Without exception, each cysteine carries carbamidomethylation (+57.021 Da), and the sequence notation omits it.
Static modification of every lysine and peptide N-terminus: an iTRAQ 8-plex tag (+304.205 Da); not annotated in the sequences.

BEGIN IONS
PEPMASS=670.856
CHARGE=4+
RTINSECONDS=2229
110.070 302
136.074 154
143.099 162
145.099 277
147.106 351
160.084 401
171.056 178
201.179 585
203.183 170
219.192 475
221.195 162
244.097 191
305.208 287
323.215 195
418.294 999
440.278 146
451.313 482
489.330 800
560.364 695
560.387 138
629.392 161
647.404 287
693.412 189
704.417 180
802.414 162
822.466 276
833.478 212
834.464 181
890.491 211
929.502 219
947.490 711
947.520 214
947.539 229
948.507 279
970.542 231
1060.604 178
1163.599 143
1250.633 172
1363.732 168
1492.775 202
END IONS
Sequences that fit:
  LAASGEGGLQELSGHFENQK - 99%
Molecular formula: C102[13C]14H186N32[15N]2O38; Matched intensity: 53%; Cleavages seen: 16 of 19; Protein match: Drebrin (Dbn1, Q9QXS6); Species: Mus musculus; Residues the ladder does not order: G14-F16, N18-Q19
Peak annotations:
y1+ +K 451.313
y3+ +NQ 693.412
y4+ +E 822.466
y7+ +GHF 1163.599
y8+ +S 1250.633
y9+ +L 1363.732
y10+ +E 1492.775
b1+ +L 418.294
b2+ +A 489.330
b3+ +A 560.364
b4+ +S 647.404
b5+ +G 704.417
b6+ +E 833.478
b7+ +G 890.491
b8+ +G 947.520
b9+ +L 1060.604
y11-NH3++ 802.414
b4-H2O+ 629.392
b8-H2O+ 929.502
H immonium 110.070

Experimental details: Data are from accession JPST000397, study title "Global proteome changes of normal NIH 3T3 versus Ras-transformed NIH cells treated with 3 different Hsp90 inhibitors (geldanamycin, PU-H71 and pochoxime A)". Source species: Mus musculus. Experimental condition: material: cultured fibroblast cells; time: 24 h treatment; medium: DMEM with 10% fetal bovine serum; mixed in run: normal NIH-3T3 and Ras-transformed NIH-3T3 cells treated with vehicle (DMSO), geldanamycin, PU-H71 or pochoxime A. Protein digestion was performed with trypsin. Note that the instrument was TripleTOF 5600.